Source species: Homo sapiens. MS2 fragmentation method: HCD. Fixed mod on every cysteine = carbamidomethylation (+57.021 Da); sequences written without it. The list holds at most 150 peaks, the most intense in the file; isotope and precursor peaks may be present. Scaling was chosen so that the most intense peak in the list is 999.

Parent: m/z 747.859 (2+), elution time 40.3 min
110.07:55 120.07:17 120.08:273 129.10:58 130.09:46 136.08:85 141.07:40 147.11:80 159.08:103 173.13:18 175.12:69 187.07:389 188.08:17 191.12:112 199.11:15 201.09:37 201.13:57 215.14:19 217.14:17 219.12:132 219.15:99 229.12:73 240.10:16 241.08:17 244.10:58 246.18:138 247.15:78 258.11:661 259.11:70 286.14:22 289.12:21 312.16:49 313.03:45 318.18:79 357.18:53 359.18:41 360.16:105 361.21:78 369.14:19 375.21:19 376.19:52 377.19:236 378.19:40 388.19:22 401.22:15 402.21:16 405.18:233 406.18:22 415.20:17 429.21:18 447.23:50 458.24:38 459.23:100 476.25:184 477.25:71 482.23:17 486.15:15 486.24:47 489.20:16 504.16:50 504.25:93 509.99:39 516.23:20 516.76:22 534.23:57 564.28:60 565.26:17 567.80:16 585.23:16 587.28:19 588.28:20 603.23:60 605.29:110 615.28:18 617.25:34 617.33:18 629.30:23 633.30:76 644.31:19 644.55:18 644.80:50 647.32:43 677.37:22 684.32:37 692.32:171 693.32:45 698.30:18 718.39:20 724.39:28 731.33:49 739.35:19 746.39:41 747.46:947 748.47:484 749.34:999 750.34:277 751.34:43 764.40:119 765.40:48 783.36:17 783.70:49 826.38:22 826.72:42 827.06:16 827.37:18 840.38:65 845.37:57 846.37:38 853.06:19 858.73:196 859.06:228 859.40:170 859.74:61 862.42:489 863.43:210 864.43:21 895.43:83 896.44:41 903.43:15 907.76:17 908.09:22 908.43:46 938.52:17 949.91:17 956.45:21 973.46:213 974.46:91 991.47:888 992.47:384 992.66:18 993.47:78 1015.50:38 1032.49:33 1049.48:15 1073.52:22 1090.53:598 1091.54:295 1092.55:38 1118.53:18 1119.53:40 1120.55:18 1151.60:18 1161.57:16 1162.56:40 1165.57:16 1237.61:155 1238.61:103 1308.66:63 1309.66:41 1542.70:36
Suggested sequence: GEAFVELGSEDDVK
Match confidence: 99%
Modified residues: none
Chemical formula: C64H99N15O26
Theoretical neutral mass: 1493.6886 Da
Explained intensity: 53%
Cleavages seen: 10 of 13
From protein: Heterogeneous nuclear ribonucleoprotein F (HNRNPF, P52597)
Position in protein: 55-68
Organism: Homo sapiens
Ion assignments: 120.08 (Imm-F) | 129.10 (y1-H2O) | 130.09 (y1-NH3) | 147.11 (y1) | 159.08 (a2) | 187.07 (b2) | 188.08 (b2 13C) | 191.12 (AF-CO internal) | 201.09 (EA internal) | 201.13 (VE-CO internal) | 219.12 (AF internal) | 219.15 (FV-CO internal) | 229.12 (VE internal) | 240.10 (b3-H2O) | 246.18 (y2) | 247.15 (FV internal) | 258.11 (b3) | 259.11 (b3 13C) | 318.18 (AFV internal) | 361.21 (y3) | 376.19 (FVE internal) | 377.19 (a4) | 378.19 (a4 13C) | 405.18 (b4) | 406.18 (b4 13C) | 447.23 (EAFV internal) | 486.24 (b5-H2O) | 504.25 (b5) | 605.29 (y5) | 615.28 (b6-H2O) | 633.30 (b6) | 692.32 (y6) | 693.32 (y6 13C) | 731.33 (y7-H2O) | 739.35 (prec-NH3++) | 862.42 (y8) | 863.43 (y8 13C) | 864.43 (y8 13C2) | 973.46 (y9-H2O) | 974.46 (y9-H2O 13C) | 991.47 (y9) | 992.47 (y9 13C) | 993.47 (y9 13C2) | 1090.53 (y10) | 1091.54 (y10 13C) | 1092.55 (y10 13C2) | 1237.61 (y11) | 1238.61 (y11 13C) | 1308.66 (y12) | 1309.66 (y12 13C)